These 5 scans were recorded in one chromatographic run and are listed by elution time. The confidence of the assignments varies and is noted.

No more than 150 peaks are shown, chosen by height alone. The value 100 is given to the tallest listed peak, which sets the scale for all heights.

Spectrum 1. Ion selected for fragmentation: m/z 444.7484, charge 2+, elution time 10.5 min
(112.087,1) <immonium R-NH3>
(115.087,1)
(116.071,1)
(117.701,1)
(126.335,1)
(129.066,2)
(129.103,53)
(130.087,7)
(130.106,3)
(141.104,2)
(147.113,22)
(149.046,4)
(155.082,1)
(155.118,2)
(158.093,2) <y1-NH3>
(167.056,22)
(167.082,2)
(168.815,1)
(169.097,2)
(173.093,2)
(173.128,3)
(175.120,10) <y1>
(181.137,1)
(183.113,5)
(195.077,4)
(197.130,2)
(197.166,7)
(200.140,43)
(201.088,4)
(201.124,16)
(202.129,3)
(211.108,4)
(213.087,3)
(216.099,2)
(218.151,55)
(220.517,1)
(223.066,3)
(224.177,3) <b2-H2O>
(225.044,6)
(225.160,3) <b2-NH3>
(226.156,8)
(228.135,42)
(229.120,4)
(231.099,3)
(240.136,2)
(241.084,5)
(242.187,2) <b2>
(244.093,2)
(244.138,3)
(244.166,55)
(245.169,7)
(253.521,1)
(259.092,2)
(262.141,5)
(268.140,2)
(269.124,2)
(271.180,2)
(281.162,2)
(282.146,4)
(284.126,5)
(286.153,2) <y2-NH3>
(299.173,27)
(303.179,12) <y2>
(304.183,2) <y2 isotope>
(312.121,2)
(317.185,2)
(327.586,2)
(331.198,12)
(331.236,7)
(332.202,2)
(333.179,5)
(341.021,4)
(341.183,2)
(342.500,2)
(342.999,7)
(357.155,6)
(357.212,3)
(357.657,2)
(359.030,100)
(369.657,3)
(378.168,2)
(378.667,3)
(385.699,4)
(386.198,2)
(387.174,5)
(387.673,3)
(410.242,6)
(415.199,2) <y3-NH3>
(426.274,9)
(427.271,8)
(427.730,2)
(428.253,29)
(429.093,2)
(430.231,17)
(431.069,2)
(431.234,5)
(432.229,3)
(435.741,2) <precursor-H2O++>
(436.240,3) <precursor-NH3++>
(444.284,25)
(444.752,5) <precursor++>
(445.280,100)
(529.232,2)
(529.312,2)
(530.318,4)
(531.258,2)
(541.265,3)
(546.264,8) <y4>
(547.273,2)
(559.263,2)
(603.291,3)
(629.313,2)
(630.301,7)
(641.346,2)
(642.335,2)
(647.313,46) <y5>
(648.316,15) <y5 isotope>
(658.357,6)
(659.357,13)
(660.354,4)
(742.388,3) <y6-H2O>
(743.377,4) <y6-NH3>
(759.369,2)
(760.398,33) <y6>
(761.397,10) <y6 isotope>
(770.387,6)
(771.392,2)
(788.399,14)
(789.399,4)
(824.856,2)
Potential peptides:
* KLTNEQR, 0.80

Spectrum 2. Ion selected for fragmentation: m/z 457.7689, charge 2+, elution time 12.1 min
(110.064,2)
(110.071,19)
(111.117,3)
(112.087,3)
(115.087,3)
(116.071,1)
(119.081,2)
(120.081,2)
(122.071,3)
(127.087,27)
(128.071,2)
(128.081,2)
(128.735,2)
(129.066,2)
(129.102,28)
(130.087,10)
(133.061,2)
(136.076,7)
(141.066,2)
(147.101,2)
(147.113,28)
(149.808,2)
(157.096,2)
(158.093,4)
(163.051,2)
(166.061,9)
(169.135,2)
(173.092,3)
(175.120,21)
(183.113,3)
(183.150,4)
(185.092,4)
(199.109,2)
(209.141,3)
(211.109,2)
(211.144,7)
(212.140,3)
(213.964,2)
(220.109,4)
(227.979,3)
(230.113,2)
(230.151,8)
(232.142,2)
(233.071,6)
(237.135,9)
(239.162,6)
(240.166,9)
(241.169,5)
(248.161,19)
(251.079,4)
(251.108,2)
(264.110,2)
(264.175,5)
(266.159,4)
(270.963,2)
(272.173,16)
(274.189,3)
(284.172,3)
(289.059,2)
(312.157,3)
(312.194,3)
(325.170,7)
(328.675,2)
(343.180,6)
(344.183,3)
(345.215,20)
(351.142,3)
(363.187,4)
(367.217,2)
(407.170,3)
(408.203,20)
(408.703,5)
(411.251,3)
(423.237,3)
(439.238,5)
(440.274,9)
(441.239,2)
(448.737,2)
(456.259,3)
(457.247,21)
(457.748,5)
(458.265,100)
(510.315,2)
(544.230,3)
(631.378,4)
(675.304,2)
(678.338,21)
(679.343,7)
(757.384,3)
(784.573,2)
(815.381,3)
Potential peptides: no confident match

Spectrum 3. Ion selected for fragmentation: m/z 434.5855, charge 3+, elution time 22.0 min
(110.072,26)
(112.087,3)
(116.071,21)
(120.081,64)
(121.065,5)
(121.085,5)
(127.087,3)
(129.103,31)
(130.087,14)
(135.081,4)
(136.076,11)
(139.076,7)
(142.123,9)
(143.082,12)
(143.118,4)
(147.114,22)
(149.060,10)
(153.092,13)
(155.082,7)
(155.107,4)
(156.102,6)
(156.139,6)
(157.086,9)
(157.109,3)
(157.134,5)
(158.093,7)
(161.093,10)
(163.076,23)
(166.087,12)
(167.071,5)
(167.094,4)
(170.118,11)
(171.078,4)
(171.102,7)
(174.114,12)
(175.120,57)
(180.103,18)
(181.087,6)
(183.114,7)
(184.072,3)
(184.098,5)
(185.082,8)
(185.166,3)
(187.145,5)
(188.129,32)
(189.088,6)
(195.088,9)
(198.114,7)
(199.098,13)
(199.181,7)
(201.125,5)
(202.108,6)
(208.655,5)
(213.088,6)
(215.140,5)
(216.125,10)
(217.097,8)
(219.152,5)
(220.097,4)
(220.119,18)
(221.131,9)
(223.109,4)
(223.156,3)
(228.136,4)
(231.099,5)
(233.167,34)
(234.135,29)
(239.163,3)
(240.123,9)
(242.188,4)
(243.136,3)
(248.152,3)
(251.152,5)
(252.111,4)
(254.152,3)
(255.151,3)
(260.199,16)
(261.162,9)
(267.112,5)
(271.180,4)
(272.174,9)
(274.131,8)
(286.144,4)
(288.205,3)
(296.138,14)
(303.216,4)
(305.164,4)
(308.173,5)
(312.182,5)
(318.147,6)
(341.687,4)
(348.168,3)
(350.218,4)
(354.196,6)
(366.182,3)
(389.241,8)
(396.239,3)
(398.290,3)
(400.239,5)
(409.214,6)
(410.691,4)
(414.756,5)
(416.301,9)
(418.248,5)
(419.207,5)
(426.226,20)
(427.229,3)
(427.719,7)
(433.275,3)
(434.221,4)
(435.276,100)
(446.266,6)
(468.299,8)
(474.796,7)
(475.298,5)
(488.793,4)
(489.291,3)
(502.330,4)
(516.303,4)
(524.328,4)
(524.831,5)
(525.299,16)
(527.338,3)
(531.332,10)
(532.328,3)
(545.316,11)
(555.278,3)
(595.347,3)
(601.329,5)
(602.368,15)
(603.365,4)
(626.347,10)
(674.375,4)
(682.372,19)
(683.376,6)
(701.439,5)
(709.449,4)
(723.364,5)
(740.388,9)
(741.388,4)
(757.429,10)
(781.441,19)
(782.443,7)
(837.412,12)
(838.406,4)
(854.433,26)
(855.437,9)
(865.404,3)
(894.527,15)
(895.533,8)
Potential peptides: unassigned

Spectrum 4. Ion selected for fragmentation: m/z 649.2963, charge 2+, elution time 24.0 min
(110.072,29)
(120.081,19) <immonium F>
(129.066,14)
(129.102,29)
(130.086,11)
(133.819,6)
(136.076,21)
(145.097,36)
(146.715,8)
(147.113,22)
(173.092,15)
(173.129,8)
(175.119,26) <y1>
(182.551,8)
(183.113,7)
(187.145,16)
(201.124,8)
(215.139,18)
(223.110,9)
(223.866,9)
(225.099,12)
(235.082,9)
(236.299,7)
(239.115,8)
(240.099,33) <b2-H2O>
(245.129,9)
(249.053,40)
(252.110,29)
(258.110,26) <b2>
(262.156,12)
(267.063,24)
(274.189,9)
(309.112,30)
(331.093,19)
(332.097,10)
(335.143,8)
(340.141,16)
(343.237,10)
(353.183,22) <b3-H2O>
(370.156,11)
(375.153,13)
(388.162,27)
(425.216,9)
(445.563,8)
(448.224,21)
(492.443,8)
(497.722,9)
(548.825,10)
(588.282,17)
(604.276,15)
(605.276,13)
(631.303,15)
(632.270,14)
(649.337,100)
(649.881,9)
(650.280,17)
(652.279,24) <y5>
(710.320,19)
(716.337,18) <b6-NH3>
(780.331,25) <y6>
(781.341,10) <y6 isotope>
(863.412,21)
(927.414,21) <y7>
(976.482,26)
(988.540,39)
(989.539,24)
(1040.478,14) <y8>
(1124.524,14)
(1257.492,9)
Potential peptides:
* EQLFQSNM[Oxidation]ER, 0.90
Calculated monoisotopic mass: 1296.5769 Da | Cleavages seen: 5 of 9 | Order not fixed by the main ion series: E1-Q2, S6-E9

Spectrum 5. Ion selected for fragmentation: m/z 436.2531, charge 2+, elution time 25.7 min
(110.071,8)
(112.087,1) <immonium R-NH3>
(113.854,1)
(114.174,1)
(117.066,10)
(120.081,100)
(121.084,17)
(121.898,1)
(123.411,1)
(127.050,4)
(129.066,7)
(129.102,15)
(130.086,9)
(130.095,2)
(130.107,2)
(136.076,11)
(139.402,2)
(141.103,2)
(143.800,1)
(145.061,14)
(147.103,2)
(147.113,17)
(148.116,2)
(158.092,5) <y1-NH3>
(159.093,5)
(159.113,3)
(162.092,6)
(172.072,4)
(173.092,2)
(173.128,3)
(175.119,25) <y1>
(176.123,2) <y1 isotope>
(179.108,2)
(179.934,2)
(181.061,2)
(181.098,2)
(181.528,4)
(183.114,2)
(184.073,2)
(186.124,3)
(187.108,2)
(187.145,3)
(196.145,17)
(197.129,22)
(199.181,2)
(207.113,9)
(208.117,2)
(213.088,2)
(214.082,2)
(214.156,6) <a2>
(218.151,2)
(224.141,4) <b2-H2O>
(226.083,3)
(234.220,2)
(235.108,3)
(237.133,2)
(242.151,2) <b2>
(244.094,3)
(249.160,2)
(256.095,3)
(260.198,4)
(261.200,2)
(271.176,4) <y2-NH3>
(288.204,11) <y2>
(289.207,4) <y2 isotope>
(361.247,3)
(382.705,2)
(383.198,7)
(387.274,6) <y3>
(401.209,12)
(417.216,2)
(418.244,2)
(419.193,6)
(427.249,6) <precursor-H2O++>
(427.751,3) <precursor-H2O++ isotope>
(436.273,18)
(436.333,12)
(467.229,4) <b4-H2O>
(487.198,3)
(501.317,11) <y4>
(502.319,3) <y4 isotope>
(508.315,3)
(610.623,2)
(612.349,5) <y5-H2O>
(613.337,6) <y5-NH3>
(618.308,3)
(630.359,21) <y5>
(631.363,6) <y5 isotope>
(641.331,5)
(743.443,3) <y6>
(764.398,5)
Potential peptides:
* QIENVLR, 0.95
Calculated monoisotopic mass: 870.4923 Da | Cleavages seen: 6 of 6 | Order not fixed by the main ion series: none

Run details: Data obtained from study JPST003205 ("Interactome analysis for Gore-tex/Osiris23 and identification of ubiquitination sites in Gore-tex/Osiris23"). The biological material was derived from Drosophila melanogaster. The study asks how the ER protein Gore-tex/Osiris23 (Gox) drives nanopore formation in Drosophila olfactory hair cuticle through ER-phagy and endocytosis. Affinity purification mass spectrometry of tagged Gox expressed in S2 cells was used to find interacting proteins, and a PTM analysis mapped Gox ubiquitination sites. The enzyme used for digestion was trypsin.